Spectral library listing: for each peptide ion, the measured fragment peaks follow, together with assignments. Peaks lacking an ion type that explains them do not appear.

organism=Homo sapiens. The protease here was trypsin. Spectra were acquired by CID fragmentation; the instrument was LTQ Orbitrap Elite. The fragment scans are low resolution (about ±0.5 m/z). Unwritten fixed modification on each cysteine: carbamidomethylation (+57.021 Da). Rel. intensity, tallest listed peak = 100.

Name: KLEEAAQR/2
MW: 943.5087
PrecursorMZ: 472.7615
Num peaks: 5
175.0 100 y1
242.2 75 b2
303.1 90 y2
353.2 60 b3-H2O
574.3 72 y5
Certainty: highly likely
Other candidates: EAVATAVQR, less likely